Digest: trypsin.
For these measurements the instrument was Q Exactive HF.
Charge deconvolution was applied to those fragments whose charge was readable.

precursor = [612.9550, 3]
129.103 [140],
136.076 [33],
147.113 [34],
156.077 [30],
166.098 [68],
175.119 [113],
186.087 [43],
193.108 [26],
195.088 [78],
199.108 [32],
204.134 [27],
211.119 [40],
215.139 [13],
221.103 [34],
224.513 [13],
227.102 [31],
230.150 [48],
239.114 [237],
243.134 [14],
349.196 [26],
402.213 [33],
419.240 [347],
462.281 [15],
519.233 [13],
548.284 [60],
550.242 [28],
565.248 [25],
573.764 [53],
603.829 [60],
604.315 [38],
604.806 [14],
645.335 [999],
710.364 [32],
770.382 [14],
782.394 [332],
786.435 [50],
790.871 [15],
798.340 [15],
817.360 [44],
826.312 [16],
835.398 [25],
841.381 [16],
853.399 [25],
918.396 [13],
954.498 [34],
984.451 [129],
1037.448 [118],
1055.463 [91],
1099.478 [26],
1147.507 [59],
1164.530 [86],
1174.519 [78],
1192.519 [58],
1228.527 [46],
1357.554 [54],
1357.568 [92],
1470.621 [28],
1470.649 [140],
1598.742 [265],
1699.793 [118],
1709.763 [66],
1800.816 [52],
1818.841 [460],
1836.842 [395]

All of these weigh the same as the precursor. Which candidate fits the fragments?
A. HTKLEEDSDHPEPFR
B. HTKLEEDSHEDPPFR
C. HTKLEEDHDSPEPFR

Choose A, HTKLEEDSDHPEPFR.

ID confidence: firm
Ions assigned: 175.12 is y1, 419.24 is y3, 548.28 is y4, 645.34 is y5, 782.39 is y6, 984.45 is y8, 1099.48 is y9, 550.24 is y9++, 1228.53 is y10, 1357.57 is y11, 1470.65 is y12, 1598.74 is y13, 1699.79 is y14, 239.11 is b2, 853.40 is b7, 1055.46 is b9, 1192.52 is b10, 402.21 is y3-NH3, 790.87 is y13-H2O++, 221.10 is b2-H2O, 349.20 is b3-H2O, 462.28 is b4-H2O, 835.40 is b7-H2O, 1037.45 is b9-H2O, 519.23 is b9-H2O++, 1174.52 is b10-H2O, 211.12 is a2, 1164.53 is a10, 1836.84 is precursor, 199.11 is int PE-CO, 215.14 is int LE-CO, 227.10 is int PE, 230.15 is int TK, 243.13 is int LE